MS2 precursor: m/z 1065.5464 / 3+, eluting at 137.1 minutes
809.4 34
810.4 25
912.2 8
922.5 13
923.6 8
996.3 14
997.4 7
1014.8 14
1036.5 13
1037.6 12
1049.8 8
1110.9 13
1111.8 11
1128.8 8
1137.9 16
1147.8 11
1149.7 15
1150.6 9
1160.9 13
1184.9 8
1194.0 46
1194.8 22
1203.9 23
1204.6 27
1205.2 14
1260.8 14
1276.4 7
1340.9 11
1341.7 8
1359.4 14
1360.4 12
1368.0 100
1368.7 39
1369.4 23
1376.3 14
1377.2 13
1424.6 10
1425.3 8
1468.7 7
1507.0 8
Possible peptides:
- ALYLPETLSTEEQLKESIINLPETM(+15.99)TSK, probable
Monoisotopic mass: 3193.6316 Da; Error: -4.4 ppm; Intensity explained: 45%; Backbone bonds with an ion: 8 of 27; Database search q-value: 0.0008; Precursor neutral mass: 3193.617 Da; Residues the ladder does not order: A1-Y3, P5-T7, S9-I18, P22-K28
Matched peaks:
809.4: y7
912.2: y24(3+)
922.5: y8
1014.8: b18-H2O(2+)
1036.5: y9
1147.8: y20(2+)
1149.7: y10
1150.6: y10 13C
1184.9: b21-H2O(2+)
1194.0: b21(2+)
1204.6: y21(2+)
1368.0: y24(2+)
1424.6: y25(2+)

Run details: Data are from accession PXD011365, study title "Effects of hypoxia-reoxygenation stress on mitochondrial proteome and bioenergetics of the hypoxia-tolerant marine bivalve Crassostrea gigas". The sample under study is from Magallana gigas. Sample conditions: material: gill mitochondria; extract: phosphoprotein-enriched mitochondrial proteins. Proteins were digested with trypsin. Fragmentation technique: CID. Fragment masses are of low resolution, good to about 0.5 m/z.